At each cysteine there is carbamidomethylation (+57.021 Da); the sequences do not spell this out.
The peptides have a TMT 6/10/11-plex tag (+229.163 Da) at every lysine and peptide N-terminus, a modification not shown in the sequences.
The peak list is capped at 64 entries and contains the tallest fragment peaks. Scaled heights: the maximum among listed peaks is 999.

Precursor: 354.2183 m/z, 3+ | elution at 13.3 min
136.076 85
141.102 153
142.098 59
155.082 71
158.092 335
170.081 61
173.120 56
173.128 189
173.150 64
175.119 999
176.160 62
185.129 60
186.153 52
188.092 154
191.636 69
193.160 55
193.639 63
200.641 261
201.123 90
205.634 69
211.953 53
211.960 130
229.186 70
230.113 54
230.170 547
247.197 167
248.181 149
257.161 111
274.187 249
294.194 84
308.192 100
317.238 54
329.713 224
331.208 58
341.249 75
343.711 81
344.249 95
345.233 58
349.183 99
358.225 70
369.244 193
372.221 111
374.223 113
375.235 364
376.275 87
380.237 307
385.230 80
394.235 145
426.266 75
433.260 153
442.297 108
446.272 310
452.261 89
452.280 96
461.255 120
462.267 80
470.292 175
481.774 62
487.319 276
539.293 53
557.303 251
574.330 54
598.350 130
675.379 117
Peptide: RTQATVR
Probability correct: 0.99
Competing matches: none in contention
Molecular formula: C41[13C]4H82N15[15N]O13
Error: -2.0 ppm
Matched intensity: 52%
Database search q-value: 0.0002
Protein: Cell adhesion molecule CEACAM1 (Ceacam1, P31809)
Protein's organism: Mus musculus
Observed mass: 1059.633 Da
Order not fixed by the main ion series: none
Peak identities: 175.119 is y1, 230.170 is intact tag, 375.235 is y3, 158.092 is y1-NH3, 446.272 is y4, 487.319 is b2, 557.303 is y5-NH3, 274.187 is y2, 173.128 is internal-TV-CO, 470.292 is b2-NH3, 394.235 is b5 2+, 598.350 is b3-NH3, 675.379 is y6, 257.161 is y2-NH3, 308.192 is b3 2+, 201.123 is internal-TV, 343.711 is b4 2+, 385.230 is b5-H2O 2+, 193.639 is b1 2+, 574.330 is y5, 230.113 is internal-TQ

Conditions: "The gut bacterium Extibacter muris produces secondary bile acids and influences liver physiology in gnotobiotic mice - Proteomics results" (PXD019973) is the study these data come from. Sample origin: Mus musculus. Sample conditions: material: liver. The digestion used trypsin. Instrument used: Q Exactive HF.